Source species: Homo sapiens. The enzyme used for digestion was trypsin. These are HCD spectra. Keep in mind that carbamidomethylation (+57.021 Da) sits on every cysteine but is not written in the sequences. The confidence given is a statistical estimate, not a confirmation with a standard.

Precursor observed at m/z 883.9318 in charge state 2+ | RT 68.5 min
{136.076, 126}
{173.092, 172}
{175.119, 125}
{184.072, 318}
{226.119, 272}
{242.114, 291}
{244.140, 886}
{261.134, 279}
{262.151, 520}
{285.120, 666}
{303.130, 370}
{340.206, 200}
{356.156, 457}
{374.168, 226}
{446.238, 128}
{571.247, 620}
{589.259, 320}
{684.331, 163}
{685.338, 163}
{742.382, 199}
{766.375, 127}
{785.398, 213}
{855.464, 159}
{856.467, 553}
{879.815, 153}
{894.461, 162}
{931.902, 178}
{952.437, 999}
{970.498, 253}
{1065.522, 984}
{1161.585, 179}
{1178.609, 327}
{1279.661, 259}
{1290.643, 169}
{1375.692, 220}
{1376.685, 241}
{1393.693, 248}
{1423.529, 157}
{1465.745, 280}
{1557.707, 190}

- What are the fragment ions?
  173.092,internal AT
175.119,y1
184.072,b2-18
244.140,y2-18
262.151,y2
285.120,b3-18
303.130,b3
356.156,b4-18
374.168,b4
571.247,b6-18
589.259,b6
684.331,b7-18
766.375,y6
952.437,y8
1065.522,y9
1161.585,y10-17
1178.609,y10
1279.661,y11
1375.692,y12-18
1376.685,y12-17
1393.693,y12

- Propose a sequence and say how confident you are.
  [Carbamyl]-SATANTILGEEIFDSR
Confidence: near certain
Next best: none found

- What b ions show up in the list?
  b3, b4 and b6.

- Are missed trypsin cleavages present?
  Missed cleavages: none.